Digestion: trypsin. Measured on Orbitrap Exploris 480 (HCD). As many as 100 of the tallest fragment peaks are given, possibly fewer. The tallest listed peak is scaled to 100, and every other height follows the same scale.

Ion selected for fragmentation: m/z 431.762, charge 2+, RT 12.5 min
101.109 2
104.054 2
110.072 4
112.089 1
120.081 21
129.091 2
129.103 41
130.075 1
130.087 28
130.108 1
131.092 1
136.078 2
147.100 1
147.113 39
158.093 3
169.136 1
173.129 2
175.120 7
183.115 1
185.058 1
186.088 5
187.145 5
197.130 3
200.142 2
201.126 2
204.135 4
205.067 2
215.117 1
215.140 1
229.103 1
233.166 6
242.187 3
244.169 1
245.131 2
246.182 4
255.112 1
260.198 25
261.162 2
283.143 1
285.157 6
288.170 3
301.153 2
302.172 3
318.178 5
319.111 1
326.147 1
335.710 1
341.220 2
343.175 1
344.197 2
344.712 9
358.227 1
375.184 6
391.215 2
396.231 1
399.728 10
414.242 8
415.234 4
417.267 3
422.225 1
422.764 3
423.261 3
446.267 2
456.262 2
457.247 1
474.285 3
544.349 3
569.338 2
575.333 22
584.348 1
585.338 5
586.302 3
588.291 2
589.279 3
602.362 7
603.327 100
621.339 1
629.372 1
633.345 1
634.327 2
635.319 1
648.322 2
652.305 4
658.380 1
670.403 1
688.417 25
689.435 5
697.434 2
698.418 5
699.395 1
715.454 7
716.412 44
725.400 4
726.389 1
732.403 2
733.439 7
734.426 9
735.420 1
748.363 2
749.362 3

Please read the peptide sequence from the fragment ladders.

In neutral form, the 2+ precursor at m/z 431.762 has a mass of 861.509 Da.

From a start of water plus a proton (19.018), the y ions read from the C-terminal end:
y1 147.113: +128.095 = K
y2 260.198: +113.085 = L/I
y? 446.267: +186.069 = maybe W, or A + D, or E + G; order not shown
y? 602.362: +156.095 = R
y? 715.454: +113.092 = L/I
MH+ exceeds the last y ion by 147.06, corresponding to F

The b ions, taken from the N-terminus, build up from a proton (1.007):
b2 261.162: +260.155 = maybe F + L/I; order not shown
b3 417.267: +156.105 = R
b4 474.285: +57.018 = G
b5 603.327: +129.042 = E
b6 716.412: +113.085 = L/I
Step from the last b ion to MH+ less water: 128.09 = K

The matched peptide is FLRGELK, calculated mass 861.507 Da. The mass differences alone cannot distinguish L from I.

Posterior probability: 0.99
Matched peaks: y1 at 147.113; y2 at 260.198; y4 at 446.267; y5 at 602.362; y6 at 715.454; y6++ at 358.227; b2 at 261.162; b3 at 417.267; b4 at 474.285; b5 at 603.327; b5++ at 302.172; b6 at 716.412; y1-H2O at 129.103; y1-NH3 at 130.087; y2-H2O at 242.187; y4-NH3++ at 215.117; y5-H2O at 584.348; y5-NH3 at 585.338; y6-H2O at 697.434; y6-NH3 at 698.418; b4-NH3 at 457.247; b5-NH3 at 586.302; b6-NH3 at 699.395; a2 at 233.166; a5 at 575.333; a6 at 688.417; parent-H2O++ at 422.764; RGE internal at 343.175; LRGE internal at 456.262; Imm-K at 101.109; Imm-R-NH3 at 112.089; Imm-F at 120.081; y1-H2O isotope at 130.108; y1-NH3 isotope at 131.092